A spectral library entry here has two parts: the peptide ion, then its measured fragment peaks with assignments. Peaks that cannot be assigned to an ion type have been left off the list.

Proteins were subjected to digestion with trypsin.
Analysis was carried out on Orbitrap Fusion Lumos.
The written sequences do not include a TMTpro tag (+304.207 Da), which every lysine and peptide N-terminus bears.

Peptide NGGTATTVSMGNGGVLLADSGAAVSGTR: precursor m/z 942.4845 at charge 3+
175.119 7 y1
229.093 7 internal GNG
333.187 14 y3
419.254 11 b1
420.219 35 y4
519.287 13 y5
533.302 8 b3
590.324 18 y6
616.336 8 b4-18
634.347 26 b4
661.361 11 y7
705.383 37 b5
718.386 23 y8
788.423 8 b6-18
805.414 68 y9
889.467 38 b7-18
907.480 39 b7
920.439 61 y10
978.556 5 a8
988.534 31 b8-18
991.477 100 y11
1006.547 72 b8
1075.568 23 b9-18
1093.579 33 b9
1104.561 65 y12
1206.612 13 b10-18
1217.645 71 y13
1224.623 10 b10
1281.643 9 b11
1316.719 7 y14
1373.728 11 y15
1430.754 9 y16
1544.805 5 y17
1601.822 11 y18
1608.794 6 b15
1819.896 5 y20
ID confidence: 0.99

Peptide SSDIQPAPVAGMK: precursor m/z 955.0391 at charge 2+
305.214 6 cleaved tag
364.253 3 a1
392.246 7 b1
451.319 26 y1
479.278 4 b2
582.359 10 y2
594.305 76 b3
639.381 37 y3
679.392 5 a4
707.388 43 b4
710.416 38 y4
807.452 13 a5
835.446 100 b5
906.539 70 y6
932.496 7 b6
946.035 5 p-18^2
946.523 7 p-17^2
975.542 7 a7
977.576 14 y7
1003.535 37 b7
1074.628 66 y8
1185.661 9 y9-17
1199.656 11 b9
1202.693 6 y9
1270.695 9 b10
1315.768 10 y10
1458.765 4 b12
ID confidence: 0.99